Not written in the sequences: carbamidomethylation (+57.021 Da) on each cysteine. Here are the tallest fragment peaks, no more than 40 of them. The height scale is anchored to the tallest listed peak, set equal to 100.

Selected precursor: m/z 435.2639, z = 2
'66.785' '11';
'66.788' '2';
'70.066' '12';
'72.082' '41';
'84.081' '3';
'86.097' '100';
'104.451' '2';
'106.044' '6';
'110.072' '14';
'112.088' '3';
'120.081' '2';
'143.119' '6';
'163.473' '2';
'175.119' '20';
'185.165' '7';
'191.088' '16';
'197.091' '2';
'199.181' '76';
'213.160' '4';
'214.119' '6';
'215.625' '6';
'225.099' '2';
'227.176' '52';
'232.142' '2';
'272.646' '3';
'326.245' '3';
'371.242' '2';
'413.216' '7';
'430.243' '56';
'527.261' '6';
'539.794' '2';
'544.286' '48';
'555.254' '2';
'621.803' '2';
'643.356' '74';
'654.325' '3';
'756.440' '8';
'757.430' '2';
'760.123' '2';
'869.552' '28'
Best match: LLVNPTGR [99%]
Modifications: none; Elemental formula: C38H68N12O11; Calculated monoisotopic mass: 868.5131 Da; Error: +0.2 ppm; Explained intensity: 83%; Bonds covered: 6 of 7; Protein: S-adenosylmethionine synthase (metK, A0ABY3ZBU8); Position in protein: 240-247; Neutral mass: 868.513 Da
Annotation: 70.066 = imm(P), 72.082 = imm(V), 86.097 = imm(L/I), 112.088 = imm(R-NH3), 175.119 = y1, 185.165 = LV-CO internal, 199.181 = a2, 213.160 = LV internal, 214.119 = VN internal, 215.625 = y4^2, 227.176 = b2, 232.142 = y2, 272.646 = y5^2, 326.245 = b3, 413.216 = y4-NH3, 430.243 = y4, 527.261 = y5-NH3, 544.286 = y5, 643.356 = y6, 756.440 = y7

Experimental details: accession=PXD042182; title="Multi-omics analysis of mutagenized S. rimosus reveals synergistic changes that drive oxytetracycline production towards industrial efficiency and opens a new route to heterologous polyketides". The sample was sourced from Streptomyces rimosus subsp. rimosus. Experimental condition: material: cells. Proteolysis: trypsin. Acquired on Q Exactive HF. Charge deconvolution was applied to those fragments whose charge was readable.